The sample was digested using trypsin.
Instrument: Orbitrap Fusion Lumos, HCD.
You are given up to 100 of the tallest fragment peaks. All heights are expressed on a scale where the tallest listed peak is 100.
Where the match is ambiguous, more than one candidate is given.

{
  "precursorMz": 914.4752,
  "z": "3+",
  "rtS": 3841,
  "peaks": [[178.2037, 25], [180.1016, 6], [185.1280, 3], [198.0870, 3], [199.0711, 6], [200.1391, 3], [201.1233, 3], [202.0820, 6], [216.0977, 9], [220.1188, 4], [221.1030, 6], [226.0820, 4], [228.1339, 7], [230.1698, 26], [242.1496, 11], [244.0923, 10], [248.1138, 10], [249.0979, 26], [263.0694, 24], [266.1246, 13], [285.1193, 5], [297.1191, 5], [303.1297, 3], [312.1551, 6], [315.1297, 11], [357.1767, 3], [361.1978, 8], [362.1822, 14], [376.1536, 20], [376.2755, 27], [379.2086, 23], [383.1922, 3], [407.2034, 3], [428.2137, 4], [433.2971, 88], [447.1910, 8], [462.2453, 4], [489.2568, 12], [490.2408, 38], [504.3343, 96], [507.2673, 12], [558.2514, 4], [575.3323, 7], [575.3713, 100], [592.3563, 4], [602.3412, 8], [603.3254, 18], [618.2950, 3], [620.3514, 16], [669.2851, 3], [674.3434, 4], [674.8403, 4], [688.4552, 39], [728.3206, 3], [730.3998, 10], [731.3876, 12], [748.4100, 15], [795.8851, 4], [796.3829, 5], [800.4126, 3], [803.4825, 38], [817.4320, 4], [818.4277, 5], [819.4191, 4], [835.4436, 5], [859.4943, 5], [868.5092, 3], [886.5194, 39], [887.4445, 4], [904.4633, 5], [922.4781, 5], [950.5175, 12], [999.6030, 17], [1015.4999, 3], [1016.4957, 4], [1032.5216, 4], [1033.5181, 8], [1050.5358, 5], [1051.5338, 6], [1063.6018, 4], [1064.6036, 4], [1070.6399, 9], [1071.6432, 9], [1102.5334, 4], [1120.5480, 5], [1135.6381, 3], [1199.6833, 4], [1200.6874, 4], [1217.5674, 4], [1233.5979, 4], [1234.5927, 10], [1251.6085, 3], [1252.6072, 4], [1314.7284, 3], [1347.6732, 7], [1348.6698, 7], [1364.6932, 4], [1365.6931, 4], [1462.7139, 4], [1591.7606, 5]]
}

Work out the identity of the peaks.
mz,ion
376.2755,y1
433.2971,y2
504.3343,y3
575.3713,y4
688.4552,y5
803.4825,y6
950.5175,y7
1063.6018,y8
266.1246,b2
379.2086,b3
507.2673,b4
620.3514,b5
748.4100,b6
835.4436,b7
922.4781,b8
1050.5358,b9
1251.6085,b11
1364.6932,b12
886.5194,y7-CH4SO
999.6030,y8-CH4SO
1070.6399,y9-CH4SO
1199.6833,y10-CH4SO
248.1138,b2-H2O
249.0979,b2-NH3
361.1978,b3-H2O
362.1822,b3-NH3
489.2568,b4-H2O
490.2408,b4-NH3
602.3412,b5-H2O
603.3254,b5-NH3
730.3998,b6-H2O
731.3876,b6-NH3
817.4320,b7-H2O
904.4633,b8-H2O
1032.5216,b9-H2O
1120.5480,b10-NH3
1233.5979,b11-H2O
1347.6732,b12-NH3
795.8851,b14-NH3 2+
887.4445,b16-H2O 2+
592.3563,a5
185.1280,internal AI
198.0870,internal QS-H2O
200.1391,internal NL-CO
202.0820,internal SN
216.0977,internal QS
226.0820,internal NE-H2O
228.1339,internal NL
242.1496,internal LQ
244.0923,internal NE
263.0694,internal M(ox)D
285.1193,internal QSS-H2O
297.1191,internal NEA-H2O
303.1297,internal QSS
315.1297,internal NEA
357.1767,internal LNE
376.1536,internal IM(ox)D
428.2137,internal LNEA
447.1910,internal AIM(ox)D
230.1698,tag ion
796.3829,b14-NH3 2+ 13C
1051.5338,b9 13C
1064.6036,y8 13C
1071.6432,y9-CH4SO 13C
1200.6874,y10-CH4SO 13C
1252.6072,b11 13C
1348.6698,b12-NH3 13C
1365.6931,b12 13C

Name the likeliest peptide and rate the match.
QHLQIQSSQSNLNEAIM(ox)DLAAGK(tmt)
ID confidence: near certain, 99%
Also possible: none found

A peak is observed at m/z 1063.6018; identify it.
The ion y8 gives the peak at m/z 1063.6018; it corresponds to the last 8 residues (IMDLAAGK), charge 1+.

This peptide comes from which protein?
Glycine N-acyltransferase-like protein (Gm4952, Q5FW57), residues 99 to 121.